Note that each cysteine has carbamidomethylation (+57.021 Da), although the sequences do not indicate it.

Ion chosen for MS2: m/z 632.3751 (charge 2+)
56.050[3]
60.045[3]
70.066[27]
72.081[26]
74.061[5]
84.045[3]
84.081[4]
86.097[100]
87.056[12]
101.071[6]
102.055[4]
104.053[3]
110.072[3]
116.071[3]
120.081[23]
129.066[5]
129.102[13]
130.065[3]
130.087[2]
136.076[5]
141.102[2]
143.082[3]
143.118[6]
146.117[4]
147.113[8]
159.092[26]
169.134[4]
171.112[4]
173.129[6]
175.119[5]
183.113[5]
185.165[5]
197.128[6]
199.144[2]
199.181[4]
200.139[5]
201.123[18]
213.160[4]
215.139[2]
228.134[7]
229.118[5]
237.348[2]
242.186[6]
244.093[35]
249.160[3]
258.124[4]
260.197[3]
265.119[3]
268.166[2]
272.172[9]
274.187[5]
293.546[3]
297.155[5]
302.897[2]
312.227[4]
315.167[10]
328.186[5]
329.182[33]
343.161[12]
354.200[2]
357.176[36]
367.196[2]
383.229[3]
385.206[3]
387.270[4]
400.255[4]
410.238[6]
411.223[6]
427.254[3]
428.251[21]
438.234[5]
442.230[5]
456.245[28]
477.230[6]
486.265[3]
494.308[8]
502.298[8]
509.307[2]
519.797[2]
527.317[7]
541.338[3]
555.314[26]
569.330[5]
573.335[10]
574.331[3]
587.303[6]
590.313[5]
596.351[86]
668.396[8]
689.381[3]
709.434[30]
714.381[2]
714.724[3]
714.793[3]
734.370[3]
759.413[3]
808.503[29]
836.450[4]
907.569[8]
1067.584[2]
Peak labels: 175.119 is y_1 | 272.172 is y_2 | 596.351 is y_6 | 709.434 is y_7 | 808.503 is y_8 | 907.569 is y_9 | 129.066 is b_2 | 244.093 is b_3 | 357.176 is b_4 | 456.245 is b_5 | 555.314 is b_6 | 668.396 is b_7 | 438.234 is b_5-H2O | 101.071 is a_2 | 329.182 is a_4 | 527.317 is a_6 | 169.134 is internal-VP-CO | 185.165 is internal-IV-CO | 197.128 is internal-VP | 199.144 is internal-VV | 213.160 is internal-IV | 228.134 is internal-AGV | 229.118 is internal-DI | 312.227 is internal-IVV | 328.186 is internal-DIV | 427.254 is internal-DIVV | 70.066 is immonium P | 72.081 is immonium V | 86.097 is immonium L/I
Proposed peptide: GADIVVIPAGVPR (99%)
Molecular formula: C57H98N16O16
Theoretical neutral mass: 1262.7347 Da
Backbone bonds with an ion: 8 of 12
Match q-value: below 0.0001
Protein: malate dehydrogenase (CNAG_03266, J9VPV1)
Species: Cryptococcus neoformans
Precursor neutral mass: 1262.736 Da
Residues the ladder does not order: G1-A2, P8-V11
Likely co-fragmented peptide: LSNIFVIGEGSK, charge 2, m/z 632.35; its peaks: 147.113 is y_1 | 201.123 is b_2 | 315.167 is b_3 | 428.251 is b_4 | 477.230 is y_5 | 590.313 is y_6 | 689.381 is y_7 | 836.450 is y_8

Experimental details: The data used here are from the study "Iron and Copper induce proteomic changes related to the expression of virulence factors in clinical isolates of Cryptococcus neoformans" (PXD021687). The sample under study is from Cryptococcus neoformans VNI. Conditions of this sample: strain: clinical isolate 2807 (VNI); material: cytoplasmic protein extract of yeast cells; medium: minimal medium. The peptides come from proteins digested with trypsin. The instrument in this experiment was Q Exactive HF.